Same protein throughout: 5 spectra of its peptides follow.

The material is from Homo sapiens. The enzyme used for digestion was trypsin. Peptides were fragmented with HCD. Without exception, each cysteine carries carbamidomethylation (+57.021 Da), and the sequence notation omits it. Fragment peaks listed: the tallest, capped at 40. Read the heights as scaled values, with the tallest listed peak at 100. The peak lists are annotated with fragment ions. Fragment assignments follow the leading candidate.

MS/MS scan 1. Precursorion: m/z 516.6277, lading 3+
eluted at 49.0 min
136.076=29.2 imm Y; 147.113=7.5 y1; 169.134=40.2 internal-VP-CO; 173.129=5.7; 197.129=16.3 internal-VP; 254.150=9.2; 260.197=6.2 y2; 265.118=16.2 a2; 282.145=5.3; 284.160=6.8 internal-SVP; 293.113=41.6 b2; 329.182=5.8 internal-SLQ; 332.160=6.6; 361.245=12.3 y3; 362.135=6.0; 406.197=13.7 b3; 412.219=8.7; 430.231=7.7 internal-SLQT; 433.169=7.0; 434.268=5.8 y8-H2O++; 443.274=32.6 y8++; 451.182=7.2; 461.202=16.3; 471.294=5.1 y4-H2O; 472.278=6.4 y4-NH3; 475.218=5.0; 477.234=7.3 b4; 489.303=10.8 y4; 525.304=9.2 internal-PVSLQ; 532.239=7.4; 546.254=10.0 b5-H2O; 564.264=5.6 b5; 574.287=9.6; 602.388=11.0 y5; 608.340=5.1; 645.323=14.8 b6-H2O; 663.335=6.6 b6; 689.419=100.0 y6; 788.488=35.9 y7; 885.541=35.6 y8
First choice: YEIASVPVSLQTLK
How sure: 0.99

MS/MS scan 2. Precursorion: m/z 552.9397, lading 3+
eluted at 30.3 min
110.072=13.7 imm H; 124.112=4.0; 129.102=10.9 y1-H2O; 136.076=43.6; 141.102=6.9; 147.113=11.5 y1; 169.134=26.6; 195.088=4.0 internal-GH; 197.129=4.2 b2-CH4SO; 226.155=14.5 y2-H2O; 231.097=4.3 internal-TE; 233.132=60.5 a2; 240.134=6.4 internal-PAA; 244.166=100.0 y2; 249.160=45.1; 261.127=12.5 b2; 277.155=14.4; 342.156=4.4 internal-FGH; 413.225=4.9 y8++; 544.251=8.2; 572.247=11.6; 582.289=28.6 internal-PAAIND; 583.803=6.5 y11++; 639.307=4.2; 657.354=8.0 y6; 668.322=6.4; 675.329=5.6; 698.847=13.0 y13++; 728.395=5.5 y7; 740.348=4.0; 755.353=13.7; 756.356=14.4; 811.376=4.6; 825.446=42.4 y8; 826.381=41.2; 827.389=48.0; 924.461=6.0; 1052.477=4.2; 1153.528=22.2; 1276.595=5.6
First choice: M(+15.99)ITEFGHPAAINDPK
How sure: 0.99

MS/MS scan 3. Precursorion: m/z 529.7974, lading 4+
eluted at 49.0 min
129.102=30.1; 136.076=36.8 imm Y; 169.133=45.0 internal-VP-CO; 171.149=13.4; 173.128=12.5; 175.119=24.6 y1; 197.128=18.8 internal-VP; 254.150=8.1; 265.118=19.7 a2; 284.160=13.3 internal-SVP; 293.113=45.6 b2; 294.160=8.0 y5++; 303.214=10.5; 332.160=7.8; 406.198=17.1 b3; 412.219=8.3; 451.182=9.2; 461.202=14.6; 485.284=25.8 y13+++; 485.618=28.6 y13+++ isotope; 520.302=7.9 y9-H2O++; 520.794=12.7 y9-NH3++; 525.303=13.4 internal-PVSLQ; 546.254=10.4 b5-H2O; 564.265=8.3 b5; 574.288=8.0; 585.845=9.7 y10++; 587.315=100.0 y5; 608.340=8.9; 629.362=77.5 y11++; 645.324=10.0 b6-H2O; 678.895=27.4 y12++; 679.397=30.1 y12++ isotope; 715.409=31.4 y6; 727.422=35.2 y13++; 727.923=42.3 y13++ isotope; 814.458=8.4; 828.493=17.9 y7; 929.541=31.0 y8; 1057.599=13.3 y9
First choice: YEIASVPVSLQTLKPVTDR
How sure: 0.99

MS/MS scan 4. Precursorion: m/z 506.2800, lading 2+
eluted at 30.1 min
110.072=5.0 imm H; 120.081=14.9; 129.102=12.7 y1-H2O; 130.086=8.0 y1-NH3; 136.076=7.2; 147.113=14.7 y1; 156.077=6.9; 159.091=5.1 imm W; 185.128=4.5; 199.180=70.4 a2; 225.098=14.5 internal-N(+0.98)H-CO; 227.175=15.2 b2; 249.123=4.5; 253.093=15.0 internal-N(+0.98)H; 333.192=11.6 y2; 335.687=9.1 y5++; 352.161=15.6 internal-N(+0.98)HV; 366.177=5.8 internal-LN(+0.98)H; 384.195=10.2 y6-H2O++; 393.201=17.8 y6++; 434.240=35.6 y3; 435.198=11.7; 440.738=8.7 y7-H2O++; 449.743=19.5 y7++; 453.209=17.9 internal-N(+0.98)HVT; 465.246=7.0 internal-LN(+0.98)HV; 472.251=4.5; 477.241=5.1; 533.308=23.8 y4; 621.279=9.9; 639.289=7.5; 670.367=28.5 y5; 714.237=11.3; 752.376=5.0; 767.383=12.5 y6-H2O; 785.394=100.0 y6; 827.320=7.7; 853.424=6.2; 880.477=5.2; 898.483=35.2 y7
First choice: ILN(+0.98)HVTWK
How sure: 0.90

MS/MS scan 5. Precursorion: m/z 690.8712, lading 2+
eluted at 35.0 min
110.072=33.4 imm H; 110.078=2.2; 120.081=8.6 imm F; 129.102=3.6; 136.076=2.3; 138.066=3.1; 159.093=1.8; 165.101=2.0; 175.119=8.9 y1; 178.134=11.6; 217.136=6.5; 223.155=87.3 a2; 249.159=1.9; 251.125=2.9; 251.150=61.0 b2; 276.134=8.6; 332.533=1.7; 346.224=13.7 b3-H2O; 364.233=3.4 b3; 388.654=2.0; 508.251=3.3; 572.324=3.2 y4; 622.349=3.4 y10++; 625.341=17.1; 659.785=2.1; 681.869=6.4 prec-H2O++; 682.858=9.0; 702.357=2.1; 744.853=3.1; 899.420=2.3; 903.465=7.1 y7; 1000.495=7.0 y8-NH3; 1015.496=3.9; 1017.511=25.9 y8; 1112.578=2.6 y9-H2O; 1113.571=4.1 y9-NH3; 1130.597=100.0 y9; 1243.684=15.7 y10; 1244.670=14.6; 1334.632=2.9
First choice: HILNTTEFHLR
How sure: 0.99

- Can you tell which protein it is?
  WD repeat-containing protein WRAP73 (WRAP73, Q9P2S5).

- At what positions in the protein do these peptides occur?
  HILNTTEFHLR (105-115), ILNHVTWK (249-256), MITEFGHPAAINDPK (257-271), YEIASVPVSLQTLK (308-321), YEIASVPVSLQTLKPVTDR (308-326).

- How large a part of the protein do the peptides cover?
  53 of the 460 residues, or 12%.